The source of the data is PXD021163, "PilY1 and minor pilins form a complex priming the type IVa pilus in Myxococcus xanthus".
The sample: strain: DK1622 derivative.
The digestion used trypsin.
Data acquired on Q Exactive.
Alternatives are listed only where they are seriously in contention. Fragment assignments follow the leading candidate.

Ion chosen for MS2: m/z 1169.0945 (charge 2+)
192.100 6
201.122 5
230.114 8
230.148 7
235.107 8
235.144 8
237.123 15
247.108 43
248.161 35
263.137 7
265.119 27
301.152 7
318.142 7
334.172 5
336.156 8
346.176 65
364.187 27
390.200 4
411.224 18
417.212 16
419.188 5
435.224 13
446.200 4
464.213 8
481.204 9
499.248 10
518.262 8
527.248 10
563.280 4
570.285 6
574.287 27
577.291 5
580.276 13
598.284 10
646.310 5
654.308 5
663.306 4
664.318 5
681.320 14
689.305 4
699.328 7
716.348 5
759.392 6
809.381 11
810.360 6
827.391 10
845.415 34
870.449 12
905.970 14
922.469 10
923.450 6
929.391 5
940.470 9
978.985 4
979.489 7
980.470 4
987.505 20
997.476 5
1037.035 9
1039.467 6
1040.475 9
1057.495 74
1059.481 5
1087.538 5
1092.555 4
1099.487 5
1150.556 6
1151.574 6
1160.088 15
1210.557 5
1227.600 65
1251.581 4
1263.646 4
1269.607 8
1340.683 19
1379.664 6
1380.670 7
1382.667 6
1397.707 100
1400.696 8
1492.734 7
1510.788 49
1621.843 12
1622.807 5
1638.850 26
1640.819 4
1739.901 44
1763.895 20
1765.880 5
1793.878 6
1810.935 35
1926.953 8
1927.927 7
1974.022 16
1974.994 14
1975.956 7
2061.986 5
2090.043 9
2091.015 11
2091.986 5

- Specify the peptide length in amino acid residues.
  20 residues.

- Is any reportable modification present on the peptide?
  No modifications to list.

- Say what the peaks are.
  201.12 = internal TV; 230.11 = internal TQ; 230.15 = y2-H2O; 235.11 = internal YA; 235.14 = internal VY-CO; 237.12 = a2; 247.11 = b2-H2O; 248.16 = y2; 263.14 = internal VY; 265.12 = b2; 301.15 = internal ATQ; 336.16 = internal YAT; 346.18 = b3-H2O; 364.19 = b3; 411.22 = y3; 435.22 = internal TVYA; 464.21 = internal YATQ; 527.25 = b4; 574.29 = y4; 580.28 = b5-H2O; 598.28 = b5; 681.32 = b6-H2O; 699.33 = b6; 809.38 = b7-H2O; 810.36 = b7-NH3; 827.39 = b7; 845.42 = y6; 870.45 = y15++; 905.97 = y16++; 922.47 = b8-H2O; 923.45 = b8-NH3; 940.47 = b8; 978.99 = y17-NH3++; 979.49 = b9-H2O; 980.47 = b9-NH3; 987.51 = y17++; 1037.04 = y18++; 1040.48 = y8-NH3; 1057.50 = y8; 1160.09 = precursor-H2O++; 1227.60 = y10; 1340.68 = y11; 1380.67 = y12-NH3; 1397.71 = y12; 1510.79 = y13; 1638.85 = y14; 1739.90 = y15; 1763.90 = b16; 1810.94 = y16; 1926.95 = b17

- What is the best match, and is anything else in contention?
  YTVYATQLGLGLPDRDYYTK
Reliability: confident, 99%

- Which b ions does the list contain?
  b2, b3, b4, b5, b6, b7, b8, b16 and b17.